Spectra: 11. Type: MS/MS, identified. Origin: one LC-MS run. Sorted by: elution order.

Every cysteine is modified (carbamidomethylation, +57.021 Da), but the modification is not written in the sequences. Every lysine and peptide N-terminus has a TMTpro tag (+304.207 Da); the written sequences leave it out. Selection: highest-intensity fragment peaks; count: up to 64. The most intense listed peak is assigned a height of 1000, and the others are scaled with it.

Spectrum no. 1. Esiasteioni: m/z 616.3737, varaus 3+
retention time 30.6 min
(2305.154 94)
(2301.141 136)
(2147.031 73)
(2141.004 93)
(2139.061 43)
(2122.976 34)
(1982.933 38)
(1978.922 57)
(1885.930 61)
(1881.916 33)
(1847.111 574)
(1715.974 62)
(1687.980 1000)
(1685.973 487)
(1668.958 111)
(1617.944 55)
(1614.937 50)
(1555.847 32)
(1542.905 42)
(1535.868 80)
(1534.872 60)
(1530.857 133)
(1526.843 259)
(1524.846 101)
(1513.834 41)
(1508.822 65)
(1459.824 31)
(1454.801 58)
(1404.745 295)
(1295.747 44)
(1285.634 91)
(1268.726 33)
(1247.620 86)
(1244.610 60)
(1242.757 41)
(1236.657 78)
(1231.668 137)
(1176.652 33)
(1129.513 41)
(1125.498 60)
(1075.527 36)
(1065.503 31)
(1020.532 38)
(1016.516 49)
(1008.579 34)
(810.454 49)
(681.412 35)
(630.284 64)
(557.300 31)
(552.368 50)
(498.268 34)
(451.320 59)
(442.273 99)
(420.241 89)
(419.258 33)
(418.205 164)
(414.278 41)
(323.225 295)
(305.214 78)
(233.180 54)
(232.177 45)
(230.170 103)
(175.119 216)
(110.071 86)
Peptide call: NSVKEETK (0.90)
Modified residues: only the fixed ones
Chemical formula: C62[13C]21H142N14[15N]6O25
Theoretical neutral mass: 1846.0982 Da
Cleavages seen: 6 of 7
From protein: Heat shock 70 kDa protein 14 (Hspa14, Q6AYB4)
Precursor neutral mass: 1846.099 Da
Identified fragments:
1847.111,prec
305.214,cleaved tag
451.320,y1
552.368,y2
810.454,y4
1295.747,b6
1242.757,y5
681.412,y3
419.258,b1

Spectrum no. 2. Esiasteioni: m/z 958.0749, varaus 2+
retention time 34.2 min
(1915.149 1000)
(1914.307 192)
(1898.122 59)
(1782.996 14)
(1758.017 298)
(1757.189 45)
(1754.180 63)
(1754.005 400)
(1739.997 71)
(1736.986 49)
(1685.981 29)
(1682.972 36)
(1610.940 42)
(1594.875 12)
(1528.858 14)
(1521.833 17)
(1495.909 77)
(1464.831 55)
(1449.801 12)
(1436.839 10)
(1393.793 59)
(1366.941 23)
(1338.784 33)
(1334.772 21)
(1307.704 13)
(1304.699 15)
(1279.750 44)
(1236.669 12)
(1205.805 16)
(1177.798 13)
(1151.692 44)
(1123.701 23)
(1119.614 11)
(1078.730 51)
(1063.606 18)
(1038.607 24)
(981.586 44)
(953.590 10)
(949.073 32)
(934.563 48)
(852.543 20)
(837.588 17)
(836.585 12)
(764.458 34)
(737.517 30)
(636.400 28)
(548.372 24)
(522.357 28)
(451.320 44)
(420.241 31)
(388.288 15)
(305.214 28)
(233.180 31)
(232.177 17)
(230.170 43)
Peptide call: DKEGIQNAK (0.99)
Modified residues: only the fixed ones
Chemical formula: C65[13C]21H146N16[15N]6O25
Theoretical neutral mass: 1914.1356 Da
Cleavages seen: 8 of 8
From protein: Hexokinase-1 (Hk1, P05708)
Precursor neutral mass: 1914.135 Da
Identified fragments:
1915.149,prec
1495.909,y8
1393.793,b7
1464.831,b8
934.563,y6
451.320,y1
1151.692,b5
1279.750,b6
981.586,b3
764.458,y4
949.073,prec-H2O++
420.241,b1
305.214,cleaved tag
636.400,y3
522.357,y2
1038.607,b4
1123.701,a5
852.543,b2
1063.606,y7
1436.839,a8
953.590,a3

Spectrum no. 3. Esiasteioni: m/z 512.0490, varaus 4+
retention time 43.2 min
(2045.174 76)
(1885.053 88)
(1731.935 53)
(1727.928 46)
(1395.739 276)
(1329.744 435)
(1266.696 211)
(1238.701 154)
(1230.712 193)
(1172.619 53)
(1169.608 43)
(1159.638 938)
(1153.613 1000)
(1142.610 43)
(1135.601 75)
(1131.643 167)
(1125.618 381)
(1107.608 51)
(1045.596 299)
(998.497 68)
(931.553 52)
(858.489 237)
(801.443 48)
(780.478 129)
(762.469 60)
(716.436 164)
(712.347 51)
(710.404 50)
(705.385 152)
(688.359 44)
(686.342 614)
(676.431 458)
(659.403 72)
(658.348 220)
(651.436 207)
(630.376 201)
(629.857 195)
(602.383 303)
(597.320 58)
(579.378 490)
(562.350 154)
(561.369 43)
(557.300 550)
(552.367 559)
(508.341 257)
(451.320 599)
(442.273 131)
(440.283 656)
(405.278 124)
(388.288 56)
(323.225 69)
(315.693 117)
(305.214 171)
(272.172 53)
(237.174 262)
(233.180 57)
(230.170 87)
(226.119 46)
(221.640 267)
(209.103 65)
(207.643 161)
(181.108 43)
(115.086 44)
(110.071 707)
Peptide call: REDLLNNVAHAGK (0.99)
Modified residues: only the fixed ones
Chemical formula: C76[13C]14H151N23[15N]4O26
Theoretical neutral mass: 2044.1675 Da
Cleavages seen: 9 of 12
From protein: 4-aminobutyrate aminotransferase, mitochondrial (Abat, P50554)
Precursor neutral mass: 2044.167 Da
Identified fragments:
1159.638,b7
110.071,imm(H)
451.320,y1
579.378,y3
1329.744,b9
1045.596,b6
508.341,y2
629.857,b8++
305.214,cleaved tag
1131.643,a7
716.436,y4
562.350,y3-NH3
705.385,b3
2045.174,prec
931.553,b5
801.443,b4-NH3
688.359,b3-NH3
1142.610,b7-NH3
561.369,y3-H2O

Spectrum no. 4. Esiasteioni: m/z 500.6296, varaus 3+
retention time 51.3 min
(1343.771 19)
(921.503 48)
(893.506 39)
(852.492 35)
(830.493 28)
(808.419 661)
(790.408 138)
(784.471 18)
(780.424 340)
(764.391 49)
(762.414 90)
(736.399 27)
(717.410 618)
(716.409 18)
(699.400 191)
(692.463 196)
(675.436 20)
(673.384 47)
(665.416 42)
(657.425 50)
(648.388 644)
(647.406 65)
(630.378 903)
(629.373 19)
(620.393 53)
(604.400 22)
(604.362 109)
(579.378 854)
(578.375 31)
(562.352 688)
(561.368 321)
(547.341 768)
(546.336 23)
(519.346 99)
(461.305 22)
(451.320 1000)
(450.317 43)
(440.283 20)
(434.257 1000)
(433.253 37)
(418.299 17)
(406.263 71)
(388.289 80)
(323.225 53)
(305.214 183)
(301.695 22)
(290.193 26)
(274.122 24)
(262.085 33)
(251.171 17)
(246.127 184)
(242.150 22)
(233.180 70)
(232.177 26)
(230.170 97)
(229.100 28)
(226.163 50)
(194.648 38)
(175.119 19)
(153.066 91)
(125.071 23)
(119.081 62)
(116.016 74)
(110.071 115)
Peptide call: EITCIQK (0.99)
Modified residues: only the fixed ones
Chemical formula: C53[13C]14H116N12[15N]4O19S
Theoretical neutral mass: 1498.8674 Da
Cleavages seen: 6 of 6
From protein: Thrombospondin type-1 domain-containing protein 7A (Thsd7a, F1MA97)
Precursor neutral mass: 1498.867 Da
Identified fragments:
434.257,b1
451.320,y1
630.378,b3-H2O
579.378,y2
547.341,b2
562.352,y2-NH3
808.419,b4
648.388,b3
780.424,a4
561.368,y2-H2O
692.463,y3
246.127,CI-CO internal
305.214,cleaved tag
790.408,b4-H2O
519.346,a2
406.263,a1
620.393,a3
226.163,y1++
921.503,b5
893.506,a5
852.492,y4
262.085,TC internal
290.193,y2++
274.122,CI internal
242.150,IQ internal
675.436,y3-NH3

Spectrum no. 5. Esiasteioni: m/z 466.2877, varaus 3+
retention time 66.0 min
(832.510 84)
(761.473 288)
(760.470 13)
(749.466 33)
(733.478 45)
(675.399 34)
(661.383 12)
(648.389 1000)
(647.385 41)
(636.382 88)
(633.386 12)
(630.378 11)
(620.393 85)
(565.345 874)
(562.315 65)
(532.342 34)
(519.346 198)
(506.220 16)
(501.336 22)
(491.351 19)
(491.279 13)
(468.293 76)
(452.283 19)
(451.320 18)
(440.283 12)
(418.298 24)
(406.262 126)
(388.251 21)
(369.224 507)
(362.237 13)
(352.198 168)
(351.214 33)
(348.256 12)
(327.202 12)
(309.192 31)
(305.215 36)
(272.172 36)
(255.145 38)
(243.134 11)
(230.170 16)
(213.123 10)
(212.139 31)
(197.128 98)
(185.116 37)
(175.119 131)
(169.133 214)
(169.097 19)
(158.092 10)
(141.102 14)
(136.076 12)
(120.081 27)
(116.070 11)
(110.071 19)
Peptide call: TLELAPVPPR (0.99)
Modified residues: only the fixed ones
Chemical formula: C58[13C]7H110N14[15N]2O17
Theoretical neutral mass: 1395.8410 Da
Cleavages seen: 9 of 9
From protein: Disks large-associated protein 3 (Dlgap3, P97838)
Precursor neutral mass: 1395.841 Da
Identified fragments:
648.389,b3
565.345,y5
369.224,y3
761.473,b4
169.133,PV-CO internal
519.346,b2
352.198,y3-NH3
175.119,y1
406.262,b1
197.128,PV internal
636.382,y6
620.393,a3
832.510,b5
468.293,y4
733.478,a4
255.145,y2-NH3
185.116,y3++
305.215,cleaved tag
272.172,y2
749.466,y7
351.214,y3-H2O
501.336,b2-H2O
491.351,a2
169.097,AP internal
141.102,AP-CO internal
243.134,LE internal
630.378,b3-H2O
158.092,y1-NH3

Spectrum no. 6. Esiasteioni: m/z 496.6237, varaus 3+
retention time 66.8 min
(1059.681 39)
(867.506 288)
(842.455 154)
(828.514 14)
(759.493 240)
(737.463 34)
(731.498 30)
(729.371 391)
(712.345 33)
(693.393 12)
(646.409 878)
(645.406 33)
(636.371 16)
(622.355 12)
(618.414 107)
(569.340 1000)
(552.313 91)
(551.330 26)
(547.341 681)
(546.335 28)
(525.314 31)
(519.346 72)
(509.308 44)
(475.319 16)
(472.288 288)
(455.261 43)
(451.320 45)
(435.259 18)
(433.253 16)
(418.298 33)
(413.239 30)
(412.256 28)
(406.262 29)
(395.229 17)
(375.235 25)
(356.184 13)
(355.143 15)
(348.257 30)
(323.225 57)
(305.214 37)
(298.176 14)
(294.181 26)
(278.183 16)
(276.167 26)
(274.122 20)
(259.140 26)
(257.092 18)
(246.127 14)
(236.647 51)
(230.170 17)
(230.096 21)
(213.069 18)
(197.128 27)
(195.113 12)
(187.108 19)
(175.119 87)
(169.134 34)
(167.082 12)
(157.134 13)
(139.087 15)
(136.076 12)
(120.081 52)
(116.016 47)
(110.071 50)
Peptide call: ELVICPPVTR (0.98)
Modified residues: only the fixed ones
Chemical formula: C60[13C]7H115N15[15N]2O18S
Theoretical neutral mass: 1486.8502 Da
Cleavages seen: 8 of 9
From protein: WD repeat-containing protein 7 (Wdr7, Q9ERH3)
Precursor neutral mass: 1486.849 Da
Identified fragments:
569.340,y5
646.409,b3
547.341,b2
729.371,y6
472.288,y4
759.493,b4
842.455,y7
618.414,a3
552.313,y5-NH3
175.119,y1
519.346,a2
236.647,y4++
455.261,y4-NH3
305.214,cleaved tag
169.134,PV-CO internal
712.345,y6-NH3
731.498,a4
406.262,a1
197.128,PV internal
259.140,y2-NH3
276.167,y2
551.330,y5-H2O
294.181,PPV internal
375.235,y3
274.122,IC internal
395.229,PPVT internal
355.143,CPP internal
298.176,PVT internal
246.127,IC-CO internal
356.184,y6-H2O++
195.113,PP internal

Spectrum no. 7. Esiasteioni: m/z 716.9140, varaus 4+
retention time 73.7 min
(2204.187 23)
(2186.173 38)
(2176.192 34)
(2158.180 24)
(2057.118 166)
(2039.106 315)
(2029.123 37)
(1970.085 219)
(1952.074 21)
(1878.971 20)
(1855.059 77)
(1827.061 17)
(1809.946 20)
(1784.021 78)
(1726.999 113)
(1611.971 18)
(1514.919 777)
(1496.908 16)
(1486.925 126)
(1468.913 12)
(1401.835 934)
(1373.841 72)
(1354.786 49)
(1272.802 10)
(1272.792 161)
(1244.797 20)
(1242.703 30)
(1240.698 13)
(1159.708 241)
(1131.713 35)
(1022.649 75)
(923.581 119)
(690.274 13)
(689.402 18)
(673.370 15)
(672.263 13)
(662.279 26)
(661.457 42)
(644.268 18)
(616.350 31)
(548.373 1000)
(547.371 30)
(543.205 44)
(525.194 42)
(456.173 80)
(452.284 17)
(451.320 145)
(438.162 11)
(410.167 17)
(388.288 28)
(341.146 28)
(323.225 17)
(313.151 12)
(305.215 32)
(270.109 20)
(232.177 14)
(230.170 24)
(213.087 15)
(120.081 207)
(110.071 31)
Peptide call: AKDVHLEIPDGADSFIPK (0.99)
Modified residues: only the fixed ones
Chemical formula: C112[13C]21H213N25[15N]6O37
Theoretical neutral mass: 2863.6265 Da
Cleavages seen: 15 of 17
From protein: RAB11-binding protein RELCH (Relch, A0A8I5ZRA1)
Precursor neutral mass: 2863.627 Da
Identified fragments:
548.373,y2
1401.835,b7
1514.919,b8
2039.106,b14-H2O
1159.708,b5
1970.085,b13
120.081,imm(F)
2057.118,b14
1272.792,b6
451.320,y1
1486.925,a8
923.581,b3
1726.999,b10
456.173,PDGAD internal
1784.021,b11
1855.059,b12
1022.649,b4
1373.841,a7
543.205,PDGADS internal
661.457,y3
2186.173,b15-H2O
2029.123,a14
1131.713,a5
2176.192,a15
305.215,cleaved tag
110.071,imm(H)
341.146,PDGA internal
2204.187,b15
1952.074,b13-H2O
270.109,PDG internal
1244.797,a6
1611.971,b9
1827.061,a12
1496.908,b8-H2O
213.087,PD internal

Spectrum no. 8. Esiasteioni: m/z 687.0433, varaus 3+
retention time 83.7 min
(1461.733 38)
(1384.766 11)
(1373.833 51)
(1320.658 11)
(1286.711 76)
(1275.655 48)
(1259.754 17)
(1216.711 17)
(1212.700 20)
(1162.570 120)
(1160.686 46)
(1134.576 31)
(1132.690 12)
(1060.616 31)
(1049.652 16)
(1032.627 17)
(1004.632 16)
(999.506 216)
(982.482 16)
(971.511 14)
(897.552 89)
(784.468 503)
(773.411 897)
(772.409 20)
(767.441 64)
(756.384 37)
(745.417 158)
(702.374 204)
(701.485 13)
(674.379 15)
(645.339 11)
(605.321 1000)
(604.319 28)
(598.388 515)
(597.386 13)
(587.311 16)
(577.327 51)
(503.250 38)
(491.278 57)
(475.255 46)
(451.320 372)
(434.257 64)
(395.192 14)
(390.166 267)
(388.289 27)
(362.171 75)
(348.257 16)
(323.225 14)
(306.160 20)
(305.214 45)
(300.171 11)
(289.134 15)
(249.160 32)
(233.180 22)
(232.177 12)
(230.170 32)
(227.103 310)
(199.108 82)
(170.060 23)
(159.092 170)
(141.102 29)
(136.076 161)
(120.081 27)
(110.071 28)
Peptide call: EGNPAPEYIWFK (0.99)
Modified residues: only the fixed ones
Chemical formula: C86[13C]14H145N17[15N]4O25
Theoretical neutral mass: 2058.1072 Da
Cleavages seen: 10 of 11
From protein: Junctional adhesion molecule B (Jam2, Q3MHC0)
Precursor neutral mass: 2058.108 Da
Identified fragments:
605.321,b3
773.411,b5
598.388,y2
784.468,y3
451.320,y1
227.103,PE internal
390.166,PEY internal
999.506,b7
702.374,b4
159.092,imm(W)
136.076,imm(Y)
745.417,a5
1162.570,b8
897.552,y4
199.108,PE-CO internal
1286.711,y7
434.257,b1
767.441,y3-NH3
491.278,b2
577.327,a3
1275.655,b9
305.214,cleaved tag
503.250,PEYI internal
1461.733,b10
756.384,b5-NH3
1134.576,a8
1060.616,y5
120.081,imm(F)
982.482,b7-NH3
587.311,b3-H2O
674.379,a4
395.192,PAPE internal
971.511,a7
300.171,IW internal

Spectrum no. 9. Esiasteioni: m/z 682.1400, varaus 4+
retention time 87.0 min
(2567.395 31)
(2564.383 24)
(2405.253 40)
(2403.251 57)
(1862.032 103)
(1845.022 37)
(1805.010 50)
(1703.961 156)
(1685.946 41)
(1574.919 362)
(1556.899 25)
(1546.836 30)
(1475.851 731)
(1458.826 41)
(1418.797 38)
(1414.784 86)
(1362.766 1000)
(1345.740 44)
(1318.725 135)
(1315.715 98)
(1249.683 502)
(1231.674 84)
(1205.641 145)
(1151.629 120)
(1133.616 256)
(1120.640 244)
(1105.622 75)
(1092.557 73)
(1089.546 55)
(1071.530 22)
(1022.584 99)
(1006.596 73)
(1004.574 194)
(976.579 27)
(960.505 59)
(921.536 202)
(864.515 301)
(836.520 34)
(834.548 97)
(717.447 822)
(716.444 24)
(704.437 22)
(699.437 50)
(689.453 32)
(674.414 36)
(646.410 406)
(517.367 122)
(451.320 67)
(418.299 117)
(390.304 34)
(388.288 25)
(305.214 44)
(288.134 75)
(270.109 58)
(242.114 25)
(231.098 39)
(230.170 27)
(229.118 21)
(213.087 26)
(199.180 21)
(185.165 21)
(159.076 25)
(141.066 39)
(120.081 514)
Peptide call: IVEAFGTEVLLENGDINRK (0.99)
Modified residues: only the fixed ones
Chemical formula: C109[13C]14H203N27[15N]4O37
Theoretical neutral mass: 2724.5307 Da
Cleavages seen: 15 of 18
From protein: Dephospho-CoA kinase domain-containing protein (Dcakd, Q6AY55)
Precursor neutral mass: 2724.531 Da
Identified fragments:
1362.766,y9
717.447,b4
1475.851,y10
120.081,imm(F)
1249.683,y8
646.410,b3
1574.919,y11
864.515,b5
1133.616,b8-H2O
1120.640,y7
921.536,b6
1004.574,b7-H2O
1703.961,y12
517.367,b2
1151.629,b8
418.299,b1
1862.032,y14
1022.584,b7
834.548,y4
1231.674,y8-H2O
1006.596,y6
451.320,y1
1805.010,y13
699.437,b4-H2O
305.214,cleaved tag
1345.740,y9-NH3
1685.946,y12-H2O
231.098,TE internal
141.066,GT-H2O internal
836.520,a5
390.304,a1
689.453,a4
213.087,TE-H2O internal
1556.899,y11-H2O
159.076,GT internal
704.437,y3-NH3
229.118,VE internal

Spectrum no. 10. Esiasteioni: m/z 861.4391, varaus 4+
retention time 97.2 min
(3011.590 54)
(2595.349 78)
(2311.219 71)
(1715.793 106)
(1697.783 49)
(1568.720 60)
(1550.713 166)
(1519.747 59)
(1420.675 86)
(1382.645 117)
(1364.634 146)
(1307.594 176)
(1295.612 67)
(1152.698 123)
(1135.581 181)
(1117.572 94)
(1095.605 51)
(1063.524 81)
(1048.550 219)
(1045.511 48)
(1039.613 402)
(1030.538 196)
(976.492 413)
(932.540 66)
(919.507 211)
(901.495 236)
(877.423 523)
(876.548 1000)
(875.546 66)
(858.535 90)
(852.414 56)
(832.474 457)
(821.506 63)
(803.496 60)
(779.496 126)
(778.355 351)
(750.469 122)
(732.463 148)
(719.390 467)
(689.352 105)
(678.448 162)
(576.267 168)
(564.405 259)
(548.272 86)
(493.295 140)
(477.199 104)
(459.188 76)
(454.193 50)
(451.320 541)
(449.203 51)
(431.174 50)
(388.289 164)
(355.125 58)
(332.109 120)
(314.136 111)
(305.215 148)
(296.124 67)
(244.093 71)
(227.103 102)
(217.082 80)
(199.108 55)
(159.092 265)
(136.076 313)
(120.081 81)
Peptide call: TSPELSESCSWFPESYVIYPTNLK (0.99)
Modified residues: only the fixed ones
Chemical formula: C145[13C]14H238N30[15N]4O48S
Theoretical neutral mass: 3441.7300 Da
Cleavages seen: 17 of 23
From protein: Tubulin--tyrosine ligase (Ttl, G3V8C8)
Precursor neutral mass: 3441.727 Da
Identified fragments:
876.548,y5
451.320,y1
719.390,b4
832.474,b5
1039.613,y6
136.076,imm(Y)
159.092,imm(W)
564.405,y2
901.495,b6-H2O
1048.550,b7
919.507,b6
1030.538,b7-H2O
1135.581,b8
576.267,PESYV internal
1550.713,b11-H2O
678.448,y3
305.215,cleaved tag
1364.634,b10-H2O
493.295,b2
779.496,y4
1152.698,y7
1382.645,b10
314.136,SPE internal
1715.793,b12
689.352,PESYVI internal
477.199,PESY internal
227.103,PE internal
1117.572,b8-H2O
858.535,y5-H2O
120.081,imm(F)
217.082,SE internal
296.124,SPE-H2O internal
1295.612,b9
1568.720,b11
199.108,PT internal
1697.783,b12-H2O

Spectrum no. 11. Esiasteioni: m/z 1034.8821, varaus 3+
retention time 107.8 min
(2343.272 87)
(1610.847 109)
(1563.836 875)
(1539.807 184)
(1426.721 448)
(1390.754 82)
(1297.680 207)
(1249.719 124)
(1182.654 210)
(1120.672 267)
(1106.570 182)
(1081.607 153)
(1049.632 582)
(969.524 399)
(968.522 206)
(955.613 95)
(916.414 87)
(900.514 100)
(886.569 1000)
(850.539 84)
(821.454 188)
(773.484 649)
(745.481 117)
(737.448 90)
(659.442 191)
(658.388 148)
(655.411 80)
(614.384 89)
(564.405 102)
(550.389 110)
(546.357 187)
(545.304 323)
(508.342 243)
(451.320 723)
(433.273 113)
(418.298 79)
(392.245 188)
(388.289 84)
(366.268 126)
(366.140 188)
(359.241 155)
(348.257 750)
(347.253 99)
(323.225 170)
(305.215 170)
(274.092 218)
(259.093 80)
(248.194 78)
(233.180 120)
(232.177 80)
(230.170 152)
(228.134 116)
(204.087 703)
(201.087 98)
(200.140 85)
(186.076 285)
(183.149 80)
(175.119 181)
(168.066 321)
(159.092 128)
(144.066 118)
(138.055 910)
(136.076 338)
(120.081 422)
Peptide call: QILNLYAEENAIEDTIFYLGEALR (0.99)
Modified residues: only the fixed ones
Chemical formula: C135[13C]7H221N31[15N]2O44
Theoretical neutral mass: 3101.6246 Da
Cleavages seen: 20 of 23
From protein: Tumor susceptibility gene 101 protein (Tsg101, Q6IRE4)
Precursor neutral mass: 3101.624 Da
Identified fragments:
886.569,b5
1563.836,b11
773.484,b4
1049.632,b6
1426.721,y12
120.081,imm(F)
136.076,imm(Y)
545.304,y5
1120.672,b7
1182.654,y10
1297.680,y11
968.522,y8
659.442,b3
821.454,y7
546.357,b2
1539.807,y13
175.119,y1
305.215,cleaved tag
359.241,y3
1081.607,y9
658.388,y6
1249.719,b8
228.134,LN internal
433.273,b1
1610.847,y14
201.087,AE internal
200.140,LN-CO internal
259.093,EE internal

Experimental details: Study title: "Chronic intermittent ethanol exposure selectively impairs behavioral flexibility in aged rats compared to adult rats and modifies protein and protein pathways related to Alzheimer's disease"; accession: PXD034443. The sample under study is from Rattus norvegicus. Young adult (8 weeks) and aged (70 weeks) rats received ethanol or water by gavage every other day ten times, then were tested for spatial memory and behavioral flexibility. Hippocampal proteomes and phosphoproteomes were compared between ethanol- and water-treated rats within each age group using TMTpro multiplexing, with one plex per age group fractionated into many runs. Hippocampus homogenized in 8 M urea/HEPES by sonication, reduced with TCEP, alkylated with iodoacetamide, trypsin digested; TMTpro labelled, fractionated, phosphopeptides enriched for phospho runs; analysed on Q Exactive HF. The sample: material: hippocampus; time: aged (70 weeks old at start); tmt mix: ethanol gavage and water gavage rats; fraction: 4. Cleavage enzyme: trypsin. Instrument for these spectra: Q Exactive HF.